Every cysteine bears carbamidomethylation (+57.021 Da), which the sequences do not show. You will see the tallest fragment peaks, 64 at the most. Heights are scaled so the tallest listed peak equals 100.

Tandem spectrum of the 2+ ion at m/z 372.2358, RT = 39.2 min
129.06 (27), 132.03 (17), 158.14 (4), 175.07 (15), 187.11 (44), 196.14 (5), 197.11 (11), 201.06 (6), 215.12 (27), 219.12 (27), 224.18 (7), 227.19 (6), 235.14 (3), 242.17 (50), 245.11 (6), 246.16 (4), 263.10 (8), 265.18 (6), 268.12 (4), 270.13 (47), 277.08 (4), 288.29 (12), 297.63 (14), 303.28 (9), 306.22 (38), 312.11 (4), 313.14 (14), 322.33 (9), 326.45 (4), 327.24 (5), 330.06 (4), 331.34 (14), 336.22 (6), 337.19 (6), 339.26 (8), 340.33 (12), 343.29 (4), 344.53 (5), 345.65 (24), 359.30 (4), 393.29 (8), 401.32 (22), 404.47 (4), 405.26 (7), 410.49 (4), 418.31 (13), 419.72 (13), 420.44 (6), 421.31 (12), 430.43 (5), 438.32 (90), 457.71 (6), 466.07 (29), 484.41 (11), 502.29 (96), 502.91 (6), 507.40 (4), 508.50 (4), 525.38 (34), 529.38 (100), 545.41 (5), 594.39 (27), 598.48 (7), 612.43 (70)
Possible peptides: {"KLPVSSL": "99%"}
Chemical formula: C34H62N8O10
Calculated monoisotopic mass: 742.4589 Da
Intensity explained: 44%
Backbone bonds with an ion: 5 of 6
Neutral mass: 742.457 Da
Termini: one end was not made by the enzyme
Residues the ladder does not order: K1-L2
Peaks accounted for:
129.06 27 none
132.03 17 y1
158.14 4 none
175.07 15 none
187.11 44 none
196.14 5 none
197.11 11 none
201.06 6 none
215.12 27 none
219.12 27 y2
224.18 7 b2-H2O
227.19 6 none
235.14 3 none
242.17 50 b2
245.11 6 none
246.16 4 none
263.10 8 none
265.18 6 none
268.12 4 none
270.13 47 none
277.08 4 none
288.29 12 none
297.63 14 none
303.28 9 none
306.22 38 y3
312.11 4 none
313.14 14 none
322.33 9 none
326.45 4 none
327.24 5 none
330.06 4 none
331.34 14 none
336.22 6 none
337.19 6 none
339.26 8 b3
340.33 12 none
343.29 4 none
344.53 5 none
345.65 24 none
359.30 4 none
393.29 8 none
401.32 22 none
404.47 4 none
405.26 7 y4
410.49 4 none
418.31 13 none
419.72 13 none
420.44 6 none
421.31 12 b4-NH3
430.43 5 none
438.32 90 b4
457.71 6 none
466.07 29 none
484.41 11 none
502.29 96 y5
502.91 6 none
507.40 4 b5-H2O
508.50 4 none
525.38 34 b5
529.38 100 none
545.41 5 none
594.39 27 b6-H2O
598.48 7 none
612.43 70 b6

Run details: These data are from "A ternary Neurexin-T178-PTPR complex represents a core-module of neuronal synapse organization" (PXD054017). Species in the dataset: Mus musculus and Rattus norvegicus. Conditions of this sample: material: brain membrane fraction; treatment: affinity purification with anti-NRX1-3; method: Orbitrap Elite, CID top10. The peptides result from digestion with trypsin. Fragments were measured at unit resolution, so match them within 0.5 m/z.